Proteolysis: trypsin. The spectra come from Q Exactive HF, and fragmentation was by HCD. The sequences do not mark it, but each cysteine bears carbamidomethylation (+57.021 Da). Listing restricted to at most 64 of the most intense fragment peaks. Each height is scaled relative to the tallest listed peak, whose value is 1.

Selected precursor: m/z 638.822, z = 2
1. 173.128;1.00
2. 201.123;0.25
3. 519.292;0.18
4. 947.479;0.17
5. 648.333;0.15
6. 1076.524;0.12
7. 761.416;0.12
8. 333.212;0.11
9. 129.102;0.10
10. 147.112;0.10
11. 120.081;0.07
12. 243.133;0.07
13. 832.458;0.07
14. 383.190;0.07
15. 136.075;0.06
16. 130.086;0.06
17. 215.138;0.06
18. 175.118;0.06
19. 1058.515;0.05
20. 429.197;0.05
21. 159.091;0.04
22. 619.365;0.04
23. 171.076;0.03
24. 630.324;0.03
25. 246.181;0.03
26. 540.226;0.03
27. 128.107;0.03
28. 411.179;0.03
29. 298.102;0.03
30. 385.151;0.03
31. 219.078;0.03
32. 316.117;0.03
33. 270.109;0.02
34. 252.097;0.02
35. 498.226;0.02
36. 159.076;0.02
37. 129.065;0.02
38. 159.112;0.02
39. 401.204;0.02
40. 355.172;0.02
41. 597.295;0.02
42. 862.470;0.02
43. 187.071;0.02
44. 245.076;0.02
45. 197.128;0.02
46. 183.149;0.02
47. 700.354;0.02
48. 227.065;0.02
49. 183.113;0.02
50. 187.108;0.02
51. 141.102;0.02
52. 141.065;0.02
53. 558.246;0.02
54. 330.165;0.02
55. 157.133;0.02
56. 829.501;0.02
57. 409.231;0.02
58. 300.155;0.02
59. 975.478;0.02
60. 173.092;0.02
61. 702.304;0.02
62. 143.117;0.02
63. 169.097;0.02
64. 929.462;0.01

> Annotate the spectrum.
ion	m/z
y1 +K	147.112
y2 +V	246.181
y3 +S	333.212
y4 +W	519.292
y5 +E	648.333
y6 +I	761.416
y7 +A	832.458
y8 +N(+0.98)	947.479
y9 +E	1076.524
b2 +SL	201.123
b3 +E	330.165
y1-H2O	129.102
y1-NH3	130.086
y5-H2O	630.324
y8-H2O	929.462
y9-H2O	1058.515
b2-H2O	183.113
a2	173.128
N(+0.98)A-CO internal	159.076
SV-CO internal	159.112
SV-H2O internal	169.097
N(+0.98)A internal	187.071
SV internal	187.108
LE-CO internal	215.138
EN(+0.98)-H2O internal	227.065
LE internal	243.133
EN(+0.98) internal	245.076
N(+0.98)AI internal	300.155
LEN(+0.98)A internal	429.197
immonium W	159.091

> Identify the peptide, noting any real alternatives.
SLEN(+0.98)AIEWSVK (99%)

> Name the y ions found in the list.
y1, y2, y3, y4, y5, y6, y7, y8 and y9.

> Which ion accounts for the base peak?
The ion a2 gives the peak at m/z 173.128; it corresponds to the first 2 residues (SL), charge 1+, minus CO.

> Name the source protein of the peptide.
Protein phosphatase methylesterase 1 (Ppme1, Q8BVQ5), residues 207 to 217.

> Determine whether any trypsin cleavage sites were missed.
None were missed.